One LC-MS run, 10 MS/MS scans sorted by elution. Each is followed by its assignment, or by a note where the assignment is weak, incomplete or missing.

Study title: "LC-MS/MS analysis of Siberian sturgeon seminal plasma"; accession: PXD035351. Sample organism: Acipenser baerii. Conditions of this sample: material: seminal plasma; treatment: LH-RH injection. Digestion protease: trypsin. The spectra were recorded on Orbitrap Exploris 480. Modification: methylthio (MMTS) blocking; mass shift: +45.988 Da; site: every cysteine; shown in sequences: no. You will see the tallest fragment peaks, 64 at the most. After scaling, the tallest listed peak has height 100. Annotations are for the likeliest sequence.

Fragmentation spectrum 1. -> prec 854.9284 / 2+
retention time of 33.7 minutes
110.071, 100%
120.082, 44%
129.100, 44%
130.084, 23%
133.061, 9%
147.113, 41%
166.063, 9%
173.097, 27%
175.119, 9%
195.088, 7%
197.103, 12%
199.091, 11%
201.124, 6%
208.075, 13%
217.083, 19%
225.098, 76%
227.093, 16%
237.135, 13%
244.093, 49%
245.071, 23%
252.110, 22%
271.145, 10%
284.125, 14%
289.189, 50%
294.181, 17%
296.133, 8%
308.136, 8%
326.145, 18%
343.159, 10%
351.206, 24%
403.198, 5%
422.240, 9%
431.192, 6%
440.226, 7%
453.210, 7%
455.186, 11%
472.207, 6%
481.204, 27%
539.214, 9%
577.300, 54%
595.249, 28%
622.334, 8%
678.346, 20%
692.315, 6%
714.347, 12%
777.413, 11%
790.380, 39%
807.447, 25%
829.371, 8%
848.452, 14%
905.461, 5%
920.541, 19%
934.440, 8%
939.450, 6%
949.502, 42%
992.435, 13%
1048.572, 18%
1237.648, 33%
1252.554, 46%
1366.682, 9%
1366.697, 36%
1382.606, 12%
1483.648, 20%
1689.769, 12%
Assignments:
175.119: y(1)
244.093: b(2)
343.159: b(3)
472.207: b(4)
622.334: y(5)
807.447: y(7)
920.541: y(8)
1237.648: y(11)
1366.697: y(12)
Peptide call: DQVESTELGKQYGVR
ID confidence: fairly high
Runners-up: none
Mass error: -0.3 ppm; Precursor neutral mass: 1707.842 Da

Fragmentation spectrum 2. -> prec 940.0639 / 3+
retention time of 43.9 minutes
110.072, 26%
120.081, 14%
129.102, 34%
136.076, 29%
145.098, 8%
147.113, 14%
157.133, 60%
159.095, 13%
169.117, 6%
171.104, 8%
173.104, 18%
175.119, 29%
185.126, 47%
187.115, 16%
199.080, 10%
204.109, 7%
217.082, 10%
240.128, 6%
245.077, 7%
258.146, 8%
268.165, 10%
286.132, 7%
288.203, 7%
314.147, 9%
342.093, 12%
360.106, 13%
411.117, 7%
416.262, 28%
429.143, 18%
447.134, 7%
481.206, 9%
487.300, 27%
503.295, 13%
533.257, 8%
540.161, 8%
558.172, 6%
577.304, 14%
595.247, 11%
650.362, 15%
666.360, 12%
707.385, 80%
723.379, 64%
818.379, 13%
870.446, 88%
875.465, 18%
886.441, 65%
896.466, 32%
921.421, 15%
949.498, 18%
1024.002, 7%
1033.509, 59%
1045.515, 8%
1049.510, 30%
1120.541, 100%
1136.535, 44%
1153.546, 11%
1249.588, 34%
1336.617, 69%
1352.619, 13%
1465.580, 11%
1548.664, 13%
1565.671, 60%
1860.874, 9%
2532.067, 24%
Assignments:
136.076: Imm-Y
145.098: a(2)
175.119: y(1)
268.165: b(3)-H2O
288.203: y(2)
342.093: int(EN[+0.9840]D-H2O)
360.106: int(EN[+0.9840]D)
416.262: y(4)
447.134: int(EN[+0.9840]DS)
503.295: y(5)
666.360: y(6)
723.379: y(7)
886.441: y(8)
1049.510: y(9)
1136.535: y(10)
1352.619: y(12)
Peptide call: ATIGGDDSKCLEN[+0.9840]DSESYYGYSGALR
ID confidence: low
Runners-up: ATIGGDDSKCLENDSESYYGYSGALR with an M+1 precursor, low
Either deamidation, or the instrument picked a heavier isotope.
Precursor neutral mass: 2817.170 Da

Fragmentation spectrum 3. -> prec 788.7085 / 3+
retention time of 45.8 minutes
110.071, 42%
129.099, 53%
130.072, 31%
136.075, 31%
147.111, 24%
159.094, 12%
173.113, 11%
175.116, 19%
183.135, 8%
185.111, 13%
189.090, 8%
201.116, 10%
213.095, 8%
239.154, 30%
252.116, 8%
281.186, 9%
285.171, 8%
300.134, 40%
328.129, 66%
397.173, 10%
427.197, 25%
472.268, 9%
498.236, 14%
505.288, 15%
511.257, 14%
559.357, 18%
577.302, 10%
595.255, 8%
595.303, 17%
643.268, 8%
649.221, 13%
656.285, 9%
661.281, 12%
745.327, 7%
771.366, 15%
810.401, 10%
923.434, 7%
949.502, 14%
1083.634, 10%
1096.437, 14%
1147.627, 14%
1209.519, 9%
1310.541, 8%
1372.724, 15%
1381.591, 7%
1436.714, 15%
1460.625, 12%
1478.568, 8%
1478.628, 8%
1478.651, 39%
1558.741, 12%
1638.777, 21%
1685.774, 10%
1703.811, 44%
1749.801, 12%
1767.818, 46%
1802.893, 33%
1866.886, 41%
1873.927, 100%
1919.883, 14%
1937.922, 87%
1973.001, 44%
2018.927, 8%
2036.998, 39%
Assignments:
159.094: Imm-W
300.134: a(2)
328.129: b(2)
427.197: b(3)
498.236: b(4)
1083.634: y(9)-CH4SO
1147.627: y(9)
1372.724: y(12)-CH4SO
1436.714: y(12)
1638.777: y(14)
1703.811: y(15)-CH4SO
1749.801: y(15)-H2O
1767.818: y(15)
1802.893: y(16)-CH4SO
1866.886: y(16)
1873.927: y(17)-CH4SO
1937.922: y(17)
1973.001: y(18)-CH4SO
2036.998: y(18)
Peptide call: [+26.0157]-DWVAVESDSSDALKRDELM[+15.9949]R
ID confidence: very low
Runners-up: none
Precursor neutral mass: 2363.104 Da

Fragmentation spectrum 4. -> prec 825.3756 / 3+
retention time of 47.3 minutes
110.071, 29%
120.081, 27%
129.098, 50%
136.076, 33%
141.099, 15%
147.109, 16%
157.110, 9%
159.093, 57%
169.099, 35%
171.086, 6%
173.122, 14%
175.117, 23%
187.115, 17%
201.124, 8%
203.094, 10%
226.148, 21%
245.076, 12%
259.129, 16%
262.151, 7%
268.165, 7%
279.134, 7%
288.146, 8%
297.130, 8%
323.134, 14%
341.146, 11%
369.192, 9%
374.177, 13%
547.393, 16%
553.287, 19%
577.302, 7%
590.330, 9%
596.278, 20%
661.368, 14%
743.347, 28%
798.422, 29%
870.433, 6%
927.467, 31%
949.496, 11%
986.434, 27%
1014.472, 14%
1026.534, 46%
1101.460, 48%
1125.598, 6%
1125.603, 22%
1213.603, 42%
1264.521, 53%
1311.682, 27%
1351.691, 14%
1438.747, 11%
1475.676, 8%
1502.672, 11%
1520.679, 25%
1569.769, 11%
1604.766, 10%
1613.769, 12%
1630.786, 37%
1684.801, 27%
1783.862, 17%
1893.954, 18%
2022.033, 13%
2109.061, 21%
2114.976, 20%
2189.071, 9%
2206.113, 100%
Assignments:
110.071: Imm-H
157.110: y(1)-H2O
159.093: Imm-W
175.117: y(1)
262.151: y(2)
341.146: b(3)-H2O
590.330: y(5)
661.368: y(6)
798.422: y(7)
927.467: y(8)
1014.472: y(17) 2+
1026.534: y(9)
1125.603: y(10)
1311.682: y(11)
1569.769: y(13)
1684.801: y(14)
1783.862: y(15)
2114.976: y(18)
Peptide call: ETQSDEVDEEWVVEHATQVSR with an M+1 precursor
ID confidence: high
Runners-up: none
Precursor neutral mass: 2473.105 Da (M+1 peak)

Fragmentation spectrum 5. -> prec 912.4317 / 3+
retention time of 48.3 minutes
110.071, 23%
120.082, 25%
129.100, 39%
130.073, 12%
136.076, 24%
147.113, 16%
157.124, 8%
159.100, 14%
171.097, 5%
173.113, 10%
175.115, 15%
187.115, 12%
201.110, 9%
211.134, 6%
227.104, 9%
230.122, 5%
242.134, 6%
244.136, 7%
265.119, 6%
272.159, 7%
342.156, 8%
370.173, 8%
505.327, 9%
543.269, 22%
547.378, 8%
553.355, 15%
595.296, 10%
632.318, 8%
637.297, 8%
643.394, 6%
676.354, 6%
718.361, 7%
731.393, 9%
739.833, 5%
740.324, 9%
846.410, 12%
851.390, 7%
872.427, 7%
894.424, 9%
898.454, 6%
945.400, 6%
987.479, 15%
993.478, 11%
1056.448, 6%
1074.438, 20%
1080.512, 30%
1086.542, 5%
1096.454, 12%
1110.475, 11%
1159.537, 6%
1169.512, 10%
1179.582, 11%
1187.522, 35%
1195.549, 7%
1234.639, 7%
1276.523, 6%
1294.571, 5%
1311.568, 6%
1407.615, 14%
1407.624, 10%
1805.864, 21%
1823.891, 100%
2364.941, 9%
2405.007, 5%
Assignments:
110.071: Imm-H
120.082: Imm-F
171.097: y(3)-H2O 2+
370.173: int(PGSQ)
543.269: y(4)-H2O
632.318: y(5)
731.393: y(6)
846.410: y(7)
945.400: b(8)
993.478: y(8)
1074.438: b(9)
1080.512: y(9)
1169.512: b(10)-H2O
1179.582: y(10)
1187.522: b(10)
Peptide call: ETTEAFHEEIPGSQVSFDVAW[+15.9949]SPR
ID confidence: very low
Runners-up: ETTEAFHEEIPGSQVSFDVAWSP[+15.9949]R, very low
Localization is not certain.
Precursor neutral mass: 2734.273 Da

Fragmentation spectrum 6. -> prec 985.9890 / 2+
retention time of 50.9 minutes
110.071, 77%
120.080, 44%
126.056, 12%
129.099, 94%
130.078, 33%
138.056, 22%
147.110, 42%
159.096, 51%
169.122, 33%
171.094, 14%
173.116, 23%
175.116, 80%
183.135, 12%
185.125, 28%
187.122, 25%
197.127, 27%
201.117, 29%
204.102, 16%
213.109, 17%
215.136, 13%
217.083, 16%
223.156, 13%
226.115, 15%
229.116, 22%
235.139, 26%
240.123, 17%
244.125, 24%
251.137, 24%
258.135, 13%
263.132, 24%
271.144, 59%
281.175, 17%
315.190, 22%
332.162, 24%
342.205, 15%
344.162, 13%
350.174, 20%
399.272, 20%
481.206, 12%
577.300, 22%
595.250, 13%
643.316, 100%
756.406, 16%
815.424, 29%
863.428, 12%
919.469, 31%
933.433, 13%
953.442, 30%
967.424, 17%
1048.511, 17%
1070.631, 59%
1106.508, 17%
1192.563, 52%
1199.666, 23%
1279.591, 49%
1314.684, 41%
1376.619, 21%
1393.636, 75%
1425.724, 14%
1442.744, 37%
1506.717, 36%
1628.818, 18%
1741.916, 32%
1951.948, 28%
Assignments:
175.116: y(1)
235.139: a(2)
332.162: b(3)-H2O
350.174: b(3)
643.316: y(6)
756.406: y(7)
919.469: y(8)
1048.511: y(9)
1192.563: y(11)
1279.591: y(12)
1376.619: y(13)-NH3
1393.636: y(13)
1506.717: y(14)
Peptide call: VYSLLNSGSEYLPAGQDR with an M+2 precursor
ID confidence: high
Runners-up: none
Precursor neutral mass: 1969.963 Da (M+2 peak)

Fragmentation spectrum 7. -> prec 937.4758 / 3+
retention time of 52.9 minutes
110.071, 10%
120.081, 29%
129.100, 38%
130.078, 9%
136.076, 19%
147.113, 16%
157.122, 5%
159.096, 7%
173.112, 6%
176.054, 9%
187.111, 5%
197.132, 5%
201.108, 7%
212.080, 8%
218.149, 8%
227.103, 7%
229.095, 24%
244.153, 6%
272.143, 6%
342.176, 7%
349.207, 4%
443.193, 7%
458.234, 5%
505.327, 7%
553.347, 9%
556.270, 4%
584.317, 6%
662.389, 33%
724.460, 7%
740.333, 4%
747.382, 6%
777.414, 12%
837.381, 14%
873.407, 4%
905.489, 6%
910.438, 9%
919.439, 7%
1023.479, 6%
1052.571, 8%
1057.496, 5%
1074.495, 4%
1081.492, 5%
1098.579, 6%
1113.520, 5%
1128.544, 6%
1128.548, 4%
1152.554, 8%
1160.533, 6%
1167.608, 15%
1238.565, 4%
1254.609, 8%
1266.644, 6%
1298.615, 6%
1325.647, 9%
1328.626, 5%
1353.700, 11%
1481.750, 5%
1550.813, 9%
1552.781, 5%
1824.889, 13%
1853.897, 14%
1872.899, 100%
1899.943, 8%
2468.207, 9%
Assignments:
120.081: Imm-F
136.076: Imm-Y
147.113: y(1)
218.149: y(2)
229.095: b(2)
342.176: b(3)
556.270: b(9)-NH3 2+
584.317: b(5)
662.389: y(6)
747.382: b(6)
777.414: y(7)
910.438: b(7)
1023.479: y(18)-NH3 2+
1052.571: y(9)
1057.496: b(8)
1074.495: b(18) 2+
1113.520: y(19) 2+
1128.548: b(9)
1167.608: y(10)
1328.626: b(11)
1353.700: y(12)
1481.750: y(13)
1552.781: y(14)
1899.943: y(17)
2468.207: y(21)
Peptide call: NNIKNYYFAEAQSVDFKDPSFLAK with an M+1 precursor
ID confidence: high
Runners-up: none
Precursor neutral mass: 2809.406 Da (M+1 peak)

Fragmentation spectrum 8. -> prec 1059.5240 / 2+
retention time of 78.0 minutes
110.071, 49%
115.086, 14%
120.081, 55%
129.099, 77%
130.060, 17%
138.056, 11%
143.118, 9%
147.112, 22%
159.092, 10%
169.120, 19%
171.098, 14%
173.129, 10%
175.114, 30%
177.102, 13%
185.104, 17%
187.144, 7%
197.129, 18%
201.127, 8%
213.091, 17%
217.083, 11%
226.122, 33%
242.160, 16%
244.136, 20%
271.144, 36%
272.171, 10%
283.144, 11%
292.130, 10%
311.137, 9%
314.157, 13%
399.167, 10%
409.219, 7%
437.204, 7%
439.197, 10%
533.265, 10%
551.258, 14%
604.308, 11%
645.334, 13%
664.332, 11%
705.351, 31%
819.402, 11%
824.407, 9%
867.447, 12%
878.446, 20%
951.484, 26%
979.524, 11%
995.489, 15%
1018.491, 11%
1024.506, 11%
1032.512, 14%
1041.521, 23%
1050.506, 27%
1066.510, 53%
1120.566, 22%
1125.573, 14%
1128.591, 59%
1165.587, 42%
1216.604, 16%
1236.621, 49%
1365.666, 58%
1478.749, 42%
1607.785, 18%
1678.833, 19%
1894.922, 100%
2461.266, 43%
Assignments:
120.081: Imm-F
283.144: a(2)
311.137: b(2)
439.197: b(3)
533.265: y(5)
604.308: y(6)
705.351: y(7)
951.484: y(9)
1050.506: prec-NH3 2+
1066.510: y(10)
1165.587: y(11)
1236.621: y(12)
1365.666: y(13)
1478.749: y(14)
1607.785: y(15)
1678.833: y(16)
Peptide call: FYQAELEAVDFVTASEAAR with an M+1 precursor
ID confidence: high
Runners-up: none
Precursor neutral mass: 2117.033 Da (M+1 peak)

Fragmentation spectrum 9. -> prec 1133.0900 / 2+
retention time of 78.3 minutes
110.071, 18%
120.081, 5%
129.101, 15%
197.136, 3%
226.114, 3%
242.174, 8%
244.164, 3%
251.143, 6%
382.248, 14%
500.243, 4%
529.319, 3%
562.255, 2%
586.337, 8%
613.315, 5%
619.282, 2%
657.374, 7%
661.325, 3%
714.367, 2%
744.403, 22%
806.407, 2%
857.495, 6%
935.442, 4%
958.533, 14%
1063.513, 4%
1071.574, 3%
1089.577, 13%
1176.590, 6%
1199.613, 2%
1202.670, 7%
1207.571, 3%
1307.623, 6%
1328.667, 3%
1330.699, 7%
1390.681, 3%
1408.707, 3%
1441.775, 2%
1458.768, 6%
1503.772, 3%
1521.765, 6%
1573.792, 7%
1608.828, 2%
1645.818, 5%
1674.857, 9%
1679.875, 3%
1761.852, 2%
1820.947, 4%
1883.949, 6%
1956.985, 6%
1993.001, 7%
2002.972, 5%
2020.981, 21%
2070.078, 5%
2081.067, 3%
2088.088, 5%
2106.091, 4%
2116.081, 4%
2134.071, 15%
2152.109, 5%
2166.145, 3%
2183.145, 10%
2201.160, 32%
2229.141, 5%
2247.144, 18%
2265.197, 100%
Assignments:
110.071: Imm-H
657.374: b(6)
714.367: y(6)
744.403: b(7)
857.495: b(8)
958.533: b(9)
1307.623: y(11)
1390.681: y(12)-H2O
1408.707: y(12)
1503.772: y(13)-H2O
1521.765: y(13)
1608.828: y(14)
2134.071: y(19)-H2O
2152.109: y(19)
Peptide call: LSRN[+0.9840]GKSLTTSQ[+0.9840]YLMHEVAK
ID confidence: medium
Runners-up: none
Precursor neutral mass: 2264.165 Da

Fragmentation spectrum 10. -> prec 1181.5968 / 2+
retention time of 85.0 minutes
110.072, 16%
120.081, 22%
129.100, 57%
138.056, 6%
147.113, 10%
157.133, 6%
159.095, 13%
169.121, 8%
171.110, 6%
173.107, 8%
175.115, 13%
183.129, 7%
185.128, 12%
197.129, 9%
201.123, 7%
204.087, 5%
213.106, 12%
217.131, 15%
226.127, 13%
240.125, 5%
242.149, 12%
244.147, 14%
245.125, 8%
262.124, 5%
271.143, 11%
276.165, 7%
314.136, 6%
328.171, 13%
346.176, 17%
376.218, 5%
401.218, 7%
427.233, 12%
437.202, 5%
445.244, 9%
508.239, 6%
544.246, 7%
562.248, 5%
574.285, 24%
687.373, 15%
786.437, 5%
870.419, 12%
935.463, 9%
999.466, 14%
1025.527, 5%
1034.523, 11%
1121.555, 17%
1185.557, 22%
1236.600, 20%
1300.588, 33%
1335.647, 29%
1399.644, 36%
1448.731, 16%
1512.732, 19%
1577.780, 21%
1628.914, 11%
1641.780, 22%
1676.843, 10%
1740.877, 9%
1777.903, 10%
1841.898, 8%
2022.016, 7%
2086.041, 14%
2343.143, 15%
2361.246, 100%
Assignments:
120.081: Imm-F
346.176: int(PFT)
445.244: int(PFTV)
574.285: int(PFTVE)
687.373: int(PFTVEI)
870.419: y(7)
935.463: y(8)-CH4SO
999.466: y(8)
1034.523: y(18)-H2O 2+
1121.555: y(10)-CH4SO
1185.557: y(10)
1300.588: y(11)
1399.644: y(12)
1512.732: y(13)
1577.780: y(14)-CH4SO
1641.780: y(14)
1676.843: y(15)-CH4SO
1740.877: y(15)
1777.903: y(16)-CH4SO
1841.898: y(16)
2022.016: y(18)-CH4SO
2086.041: y(18)
Peptide call: FKPFTVEIVDSVESYANM[+15.9949]LR with an M+1 precursor
ID confidence: high
Runners-up: none
Precursor neutral mass: 2361.179 Da (M+1 peak)